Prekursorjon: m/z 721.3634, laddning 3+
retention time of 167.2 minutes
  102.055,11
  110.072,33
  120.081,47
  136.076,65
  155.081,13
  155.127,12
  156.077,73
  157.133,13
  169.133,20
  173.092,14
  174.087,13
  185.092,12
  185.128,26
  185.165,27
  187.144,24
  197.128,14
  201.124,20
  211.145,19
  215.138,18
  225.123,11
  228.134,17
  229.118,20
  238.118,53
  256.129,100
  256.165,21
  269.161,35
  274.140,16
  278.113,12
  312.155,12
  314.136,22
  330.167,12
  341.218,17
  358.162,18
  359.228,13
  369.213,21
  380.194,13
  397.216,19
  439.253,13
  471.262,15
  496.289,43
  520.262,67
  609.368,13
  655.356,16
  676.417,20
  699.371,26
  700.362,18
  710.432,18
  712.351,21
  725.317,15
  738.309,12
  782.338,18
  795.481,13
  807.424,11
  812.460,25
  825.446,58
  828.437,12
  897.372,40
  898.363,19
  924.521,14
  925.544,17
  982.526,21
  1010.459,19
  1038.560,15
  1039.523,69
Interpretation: ATTLPTDFNYNVDTLVQLH (99%)
Mods: none
Chemical formula: C97H148N24O32
Monoisotopic mass: 2161.0691 Da
Precursor error: -0.4 ppm
Cleavages seen: 10 of 18
Measured neutral mass: 2161.068 Da
Order taken from the database: A1-T2, L4-Y10, D13-T14
Fragment annotation: 256.13 (b3-18), 156.08 (y1), 136.08 (immonium Y), 825.45 (y7), 120.08 (immonium F), 496.29 (y4), 269.16 (y2), 110.07 (immonium H), 187.14 (int TL-28), 314.14 (int PTD), 369.21 (b4-18), 397.22 (y3), 211.15 (int LP), 215.14 (int TL), 341.22 (int LVQ), 228.13 (int VQ), 274.14 (b3), 1038.56 (y9), 197.13 (int TL-18), 924.52 (y8), 173.09 (b2), 380.19 (y3-17), 609.37 (y5), 155.08 (b2-18), 278.11 (int NY), 738.31 (int PTDFNY), 312.16 (int DTL-18), 330.17 (int DTL)

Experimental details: Organism of origin: Homo sapiens. Sample details: material: formalin-fixed paraffin-embedded tumor tissue; clinical group: diffuse large B-cell lymphoma; mixed: patient tumor and super-SILAC cell line standard; extract: tryptic peptides, strong anion exchange fractionation. The fragmentation method was HCD.